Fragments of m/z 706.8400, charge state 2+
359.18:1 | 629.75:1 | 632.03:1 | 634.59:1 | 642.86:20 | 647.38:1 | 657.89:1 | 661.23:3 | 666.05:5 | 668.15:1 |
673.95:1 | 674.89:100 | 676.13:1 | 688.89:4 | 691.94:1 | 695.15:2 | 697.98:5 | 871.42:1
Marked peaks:
* 697.98 = prec-H2O++
Best candidate: [TMT6plex]-ETLENM[Oxidation]M[Oxidation]QR [0.60]; none of these [0.40]

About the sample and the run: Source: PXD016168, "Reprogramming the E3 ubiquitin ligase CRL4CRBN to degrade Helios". The biological material was derived from Homo sapiens. Recorded for this sample: run type: fraction series; strain: Jurkat; material: cells; health: T-cell acute lymphoblastic leukemia cell line; time: 4 hours; tmt channels: vehicle (DMSO) x3, ALV1 1 µM, ALV2 1 µM; fraction: 9. Proteolytic enzyme: trypsin. The fragmentation method was CID, and the measurements were made on Orbitrap Fusion Lumos. Expect fragment mass errors of up to 0.5 m/z.